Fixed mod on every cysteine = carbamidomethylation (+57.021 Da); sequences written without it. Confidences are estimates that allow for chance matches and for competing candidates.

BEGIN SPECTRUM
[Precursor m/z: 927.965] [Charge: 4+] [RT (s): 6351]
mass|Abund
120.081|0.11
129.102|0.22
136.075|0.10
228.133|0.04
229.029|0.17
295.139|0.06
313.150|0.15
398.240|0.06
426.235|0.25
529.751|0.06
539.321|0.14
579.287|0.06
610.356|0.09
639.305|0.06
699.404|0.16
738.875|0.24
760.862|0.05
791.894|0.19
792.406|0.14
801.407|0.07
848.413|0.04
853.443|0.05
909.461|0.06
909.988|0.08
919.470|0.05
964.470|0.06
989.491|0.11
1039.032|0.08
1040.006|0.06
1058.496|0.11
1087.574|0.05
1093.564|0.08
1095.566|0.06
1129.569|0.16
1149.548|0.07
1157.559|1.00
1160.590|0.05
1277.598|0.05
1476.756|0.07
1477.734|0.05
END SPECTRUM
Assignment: KVIESEDYGQQLEIVCLIDPGCFREIDELIK (90%)
Modifications: only the fixed ones
Formula: C163H262N40O54S2
Explained intensity: 31%
Organism: Homo sapiens
Order not fixed by the main ion series: K1-D7, G9-Q10, L12-E13, L17-D19, P20-K31
Interpreted peaks:
y12: 1476.756
y12++: 738.875
y15++ +LID: 909.461
y16++ +C: 989.491
y17++ +V: 1039.032
y18++ +I: 1095.566
b7: 801.407
b8 +Y: 964.470
b10 +GQ: 1149.548
b11 +Q: 1277.598
b11++: 639.305
y1-H2O: 129.102
b5-H2O: 539.321
immonium F: 120.081
immonium Y: 136.075

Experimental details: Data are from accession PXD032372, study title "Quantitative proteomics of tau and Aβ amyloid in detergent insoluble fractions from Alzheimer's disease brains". Species: Homo sapiens. Recorded for this sample: material: frontal cortex; clinical group: Alzheimer's disease. The protease used was Lys-N. Instrument used: Orbitrap Eclipse. Fragmentation used: HCD.